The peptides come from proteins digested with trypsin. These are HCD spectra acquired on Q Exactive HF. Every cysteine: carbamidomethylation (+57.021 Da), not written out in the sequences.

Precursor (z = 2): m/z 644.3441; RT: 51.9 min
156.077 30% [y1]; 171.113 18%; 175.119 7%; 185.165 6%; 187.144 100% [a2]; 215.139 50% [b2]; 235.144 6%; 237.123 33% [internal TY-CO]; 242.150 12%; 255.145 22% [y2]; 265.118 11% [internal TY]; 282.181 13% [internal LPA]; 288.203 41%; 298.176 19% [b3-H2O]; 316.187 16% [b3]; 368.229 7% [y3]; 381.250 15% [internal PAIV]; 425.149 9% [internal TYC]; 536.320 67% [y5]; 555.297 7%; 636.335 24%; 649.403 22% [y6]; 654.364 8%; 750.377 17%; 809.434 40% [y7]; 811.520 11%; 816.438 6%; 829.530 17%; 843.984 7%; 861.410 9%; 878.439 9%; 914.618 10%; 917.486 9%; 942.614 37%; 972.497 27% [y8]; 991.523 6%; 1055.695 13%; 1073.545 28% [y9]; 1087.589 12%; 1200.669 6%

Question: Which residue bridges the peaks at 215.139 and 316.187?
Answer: The observed gap, 101.048, agrees with the residue mass of threonine (T), 101.048.

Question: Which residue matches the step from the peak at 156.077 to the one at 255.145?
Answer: Spacing 99.068 -> valine (V), residue mass 99.068.

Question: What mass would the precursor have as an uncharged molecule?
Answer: Take the m/z, subtract 1.00728, multiply what remains by 2, and you get 1286.674 Da.

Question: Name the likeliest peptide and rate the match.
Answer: TLTYCLPAIVH - 99%

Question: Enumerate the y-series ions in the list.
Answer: y1, y2, y3, y5, y6, y7, y8 and y9.

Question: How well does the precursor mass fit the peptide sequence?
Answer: Expected m/z 644.3419; deviation +3.4 ppm.

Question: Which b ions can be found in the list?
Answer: b2 and b3.

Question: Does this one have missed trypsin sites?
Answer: Zero missed sites.